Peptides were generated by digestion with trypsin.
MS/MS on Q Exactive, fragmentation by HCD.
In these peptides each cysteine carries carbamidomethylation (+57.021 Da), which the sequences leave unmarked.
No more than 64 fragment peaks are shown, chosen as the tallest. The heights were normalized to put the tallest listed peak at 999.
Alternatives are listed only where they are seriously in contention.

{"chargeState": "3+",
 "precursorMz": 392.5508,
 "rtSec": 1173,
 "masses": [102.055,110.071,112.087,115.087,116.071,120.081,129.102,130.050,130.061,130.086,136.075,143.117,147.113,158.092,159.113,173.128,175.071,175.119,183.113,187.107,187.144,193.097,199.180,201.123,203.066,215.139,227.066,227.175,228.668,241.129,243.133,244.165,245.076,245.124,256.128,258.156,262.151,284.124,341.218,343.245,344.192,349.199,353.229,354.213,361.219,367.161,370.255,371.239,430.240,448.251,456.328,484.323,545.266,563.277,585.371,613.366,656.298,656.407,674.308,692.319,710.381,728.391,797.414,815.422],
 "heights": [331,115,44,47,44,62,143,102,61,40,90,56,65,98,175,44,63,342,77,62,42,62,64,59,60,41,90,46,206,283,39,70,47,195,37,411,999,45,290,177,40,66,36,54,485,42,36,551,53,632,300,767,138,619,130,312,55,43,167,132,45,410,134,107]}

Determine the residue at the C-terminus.
Arginine, symbol R.

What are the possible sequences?
* TRLLEDSVSR, high

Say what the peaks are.
102.055 is imm(E) | 112.087 is imm(R-NH3) | 158.092 is y1-NH3 | 159.113 is int(SV-CO) | 175.071 is int(DS-CO) | 175.119 is y1 | 187.107 is int(SV) | 199.180 is int(LL-CO) | 203.066 is int(DS) | 215.139 is int(LE-CO) | 227.066 is int(ED-H2O) | 227.175 is int(LL) | 241.129 is b2-NH3 | 243.133 is int(LE) | 245.076 is int(ED) | 245.124 is y2-NH3 | 258.156 is b2 | 262.151 is y2 | 343.245 is a3 | 344.192 is y3-NH3 | 353.229 is b3-H2O | 354.213 is b3-NH3 | 361.219 is y3 | 371.239 is b3 | 430.240 is y4-H2O | 448.251 is y4 | 456.328 is a4 | 484.323 is b4 | 545.266 is y5-H2O | 563.277 is y5 | 585.371 is a5 | 613.366 is b5 | 674.308 is y6-H2O | 692.319 is y6 | 710.381 is b6-H2O | 728.391 is b6 | 797.414 is b7-H2O | 815.422 is b7

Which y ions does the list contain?
y1, y2, y3, y4, y5 and y6.

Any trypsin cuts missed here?
Yes, 1; the enzyme did not cut after R2.

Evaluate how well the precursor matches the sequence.
Expected m/z 392.5508; deviation 0.0 ppm.